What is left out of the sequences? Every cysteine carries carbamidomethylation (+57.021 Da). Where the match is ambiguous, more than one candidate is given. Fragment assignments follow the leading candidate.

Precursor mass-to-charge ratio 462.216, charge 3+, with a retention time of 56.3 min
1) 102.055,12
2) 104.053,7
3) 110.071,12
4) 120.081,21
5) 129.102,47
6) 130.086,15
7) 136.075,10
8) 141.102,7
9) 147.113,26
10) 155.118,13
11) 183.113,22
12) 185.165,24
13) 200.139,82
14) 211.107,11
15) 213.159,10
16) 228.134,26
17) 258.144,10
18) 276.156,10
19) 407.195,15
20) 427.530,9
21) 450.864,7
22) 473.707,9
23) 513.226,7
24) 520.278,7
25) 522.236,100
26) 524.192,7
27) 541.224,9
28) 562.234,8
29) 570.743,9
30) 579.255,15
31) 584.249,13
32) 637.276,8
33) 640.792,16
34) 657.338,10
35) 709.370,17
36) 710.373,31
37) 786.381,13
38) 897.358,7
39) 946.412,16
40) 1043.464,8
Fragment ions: 147.113 y1 +K; 276.156 y2 +E; 407.195 y3 +M; 520.278 y4 +I; 657.338 y5 +H; 786.381 y6 +E; 946.412 y7 +C; 473.707 y7++; 1043.464 y8 +P; 522.236 y8++; 579.255 y9++ +N; 228.134 b2 +NL; 129.102 y1-H2O; 130.086 y1-NH3; 258.144 y2-H2O; 513.226 y8-H2O++; 570.743 y9-NH3++; 211.107 b2-NH3; 200.139 a2; 524.192 int PCEH; 637.276 int PCEHI; 102.055 E immonium; 104.053 M immonium; 110.071 H immonium
ID: NLNPCEHIMEK [0.99]
Chemical formula: C57H93N17O19S2; Monoisotopic mass: 1383.6275 Da; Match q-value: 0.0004; Measured neutral mass: 1383.626 Da; Termini: one end was not made by the enzyme

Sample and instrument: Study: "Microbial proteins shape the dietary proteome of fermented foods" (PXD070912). Sample conditions: material: tempeh; extract: SDS lysate, S-Trap tryptic peptides. The digestion used trypsin. Peptides were fragmented with HCD and the spectra were recorded on Orbitrap Exploris 480.